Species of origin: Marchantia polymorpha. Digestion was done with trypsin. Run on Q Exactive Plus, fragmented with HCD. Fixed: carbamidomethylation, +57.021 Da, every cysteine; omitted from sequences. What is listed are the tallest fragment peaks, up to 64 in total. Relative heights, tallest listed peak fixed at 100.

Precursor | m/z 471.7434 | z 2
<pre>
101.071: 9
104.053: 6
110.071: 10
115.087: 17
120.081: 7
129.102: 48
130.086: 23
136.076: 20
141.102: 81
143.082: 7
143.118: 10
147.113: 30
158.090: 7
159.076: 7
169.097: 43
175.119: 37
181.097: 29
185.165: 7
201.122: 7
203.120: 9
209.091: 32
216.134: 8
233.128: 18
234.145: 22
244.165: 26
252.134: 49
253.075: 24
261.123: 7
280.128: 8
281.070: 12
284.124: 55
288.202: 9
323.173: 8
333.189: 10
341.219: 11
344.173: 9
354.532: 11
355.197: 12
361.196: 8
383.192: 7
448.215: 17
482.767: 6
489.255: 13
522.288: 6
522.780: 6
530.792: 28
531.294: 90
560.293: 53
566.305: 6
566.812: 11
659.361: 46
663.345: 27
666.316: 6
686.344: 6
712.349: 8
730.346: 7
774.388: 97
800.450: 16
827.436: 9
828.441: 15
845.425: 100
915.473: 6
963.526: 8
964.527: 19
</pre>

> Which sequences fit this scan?
PADVAQWR
Probability correct: 0.99
Other possibilities: n/a

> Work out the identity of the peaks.
Imm-Q at 101.07 | a2 at 141.10 | y1-NH3 at 158.09 | b2 at 169.10 | y1 at 175.12 | b3 at 284.12 | y2-NH3 at 344.17 | a4 at 355.20 | y2 at 361.20 | b4 at 383.19 | y3 at 489.26 | y4 at 560.29 | y5 at 659.36 | y6 at 774.39 | y7 at 845.43

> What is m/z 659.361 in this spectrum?
That peak, m/z 659.361, is y5: the last 5 residues (VAQWR), charge 1+.

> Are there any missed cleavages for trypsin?
No.

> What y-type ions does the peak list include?
y1, y2, y3, y4, y5, y6 and y7.